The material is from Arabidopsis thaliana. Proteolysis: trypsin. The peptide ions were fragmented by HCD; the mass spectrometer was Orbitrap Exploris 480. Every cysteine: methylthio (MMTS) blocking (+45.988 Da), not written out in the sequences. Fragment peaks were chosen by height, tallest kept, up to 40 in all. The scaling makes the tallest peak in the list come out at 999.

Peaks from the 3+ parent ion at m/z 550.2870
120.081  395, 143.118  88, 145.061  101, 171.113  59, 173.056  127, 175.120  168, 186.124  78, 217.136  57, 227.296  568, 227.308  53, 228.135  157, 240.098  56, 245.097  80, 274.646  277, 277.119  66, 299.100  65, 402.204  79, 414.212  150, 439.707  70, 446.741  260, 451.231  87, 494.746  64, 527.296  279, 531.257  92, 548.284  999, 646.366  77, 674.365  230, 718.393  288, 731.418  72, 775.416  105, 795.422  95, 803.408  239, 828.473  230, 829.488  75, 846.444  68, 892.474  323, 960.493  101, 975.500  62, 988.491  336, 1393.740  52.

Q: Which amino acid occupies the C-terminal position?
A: R (arginine).

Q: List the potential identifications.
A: RQELFEQGLPFER (confidence 0.99)

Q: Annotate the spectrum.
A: 120.081 -> F immonium, 143.118 -> internal GL-CO, 171.113 -> internal GL, 175.120 -> y1, 274.646 -> y4^2, 277.119 -> internal FE, 402.204 -> b6^2, 414.212 -> b3, 451.231 -> y3, 494.746 -> b8^2, 527.296 -> b4, 531.257 -> y4-NH3, 548.284 -> y4, 646.366 -> a5, 674.365 -> b5, 718.393 -> y6, 775.416 -> a6, 803.408 -> b6, 846.444 -> y7, 960.493 -> a8, 975.500 -> y8, 988.491 -> b8

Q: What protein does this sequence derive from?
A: GYF domain-containing protein (At1g24300, F4I983), residues 1043 to 1055 (not unique: other genes encoding it, 4).

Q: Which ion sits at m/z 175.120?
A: m/z 175.120: y1, the last residue (R), charge 1+.

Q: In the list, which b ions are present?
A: b3, b4, b5, b6 and b8.

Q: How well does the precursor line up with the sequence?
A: The error is +1.4 ppm, given a calculated m/z of 550.2862.